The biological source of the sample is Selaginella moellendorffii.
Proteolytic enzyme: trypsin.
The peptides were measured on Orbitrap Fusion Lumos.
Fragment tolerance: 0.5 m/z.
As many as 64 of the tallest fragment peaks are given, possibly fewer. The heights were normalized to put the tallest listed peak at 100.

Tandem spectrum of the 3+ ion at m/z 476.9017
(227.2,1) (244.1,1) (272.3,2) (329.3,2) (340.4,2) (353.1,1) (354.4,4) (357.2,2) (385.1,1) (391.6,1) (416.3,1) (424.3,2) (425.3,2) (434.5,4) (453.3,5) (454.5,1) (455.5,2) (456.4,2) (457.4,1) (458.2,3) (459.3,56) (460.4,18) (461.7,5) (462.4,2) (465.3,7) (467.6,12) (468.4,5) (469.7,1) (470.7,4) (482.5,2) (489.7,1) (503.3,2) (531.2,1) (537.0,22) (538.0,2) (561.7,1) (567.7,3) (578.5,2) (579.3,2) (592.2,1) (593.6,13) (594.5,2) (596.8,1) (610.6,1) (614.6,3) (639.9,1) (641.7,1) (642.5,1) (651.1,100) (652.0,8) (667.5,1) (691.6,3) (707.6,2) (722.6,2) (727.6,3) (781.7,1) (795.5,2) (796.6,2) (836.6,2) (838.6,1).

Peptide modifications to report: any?
None to report.

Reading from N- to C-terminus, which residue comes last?
K, that is, lysine.

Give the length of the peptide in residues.
12 residues in total.

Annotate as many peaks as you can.
ion	m/z
y3 +YNK	424.3
y5 +PW	707.6
y5++	354.4
y8++ +LHD	537.0
y9++ +I	593.6
y10++ +D	651.1
b4	357.2

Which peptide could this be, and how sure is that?
* GADILHDPWYNK (99%)

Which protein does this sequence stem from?
Malic enzyme (SELMODRAFT_176472, D8S353), residues 47 to 58; it is shared, with other genes numbering 1.

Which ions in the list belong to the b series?
b4.

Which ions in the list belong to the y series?
y3, y5, y8, y9 and y10.

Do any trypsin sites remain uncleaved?
No site was missed.